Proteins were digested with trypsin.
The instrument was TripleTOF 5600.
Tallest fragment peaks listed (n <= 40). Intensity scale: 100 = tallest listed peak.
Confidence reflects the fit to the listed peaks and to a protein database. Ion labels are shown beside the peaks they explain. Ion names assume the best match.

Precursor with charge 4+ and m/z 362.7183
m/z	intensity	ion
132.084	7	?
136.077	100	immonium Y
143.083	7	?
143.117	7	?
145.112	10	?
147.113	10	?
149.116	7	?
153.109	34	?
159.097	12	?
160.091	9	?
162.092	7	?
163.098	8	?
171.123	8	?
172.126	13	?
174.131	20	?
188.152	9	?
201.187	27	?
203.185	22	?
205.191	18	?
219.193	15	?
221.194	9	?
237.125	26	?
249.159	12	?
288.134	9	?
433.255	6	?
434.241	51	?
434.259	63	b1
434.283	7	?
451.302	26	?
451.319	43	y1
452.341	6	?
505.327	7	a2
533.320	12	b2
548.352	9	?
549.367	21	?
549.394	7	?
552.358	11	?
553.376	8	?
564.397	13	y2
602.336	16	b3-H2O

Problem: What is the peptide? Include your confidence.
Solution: (itraq8)-EVSTYIK(itraq8)
Assignment confidence: fairly high
Runners-up: none in contention

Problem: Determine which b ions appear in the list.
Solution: b1 and b2.

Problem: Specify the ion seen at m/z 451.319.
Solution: The peak at m/z 451.319 is the ion y1, which here means the last residue (K), charge 1+.

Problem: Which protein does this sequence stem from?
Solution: Elongation factor 1-alpha 1 (EEF1A1, Q66RN5), residues 173 to 179.

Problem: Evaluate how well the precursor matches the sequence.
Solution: The m/z should be 362.7209 in theory, so the error is -7.1 ppm.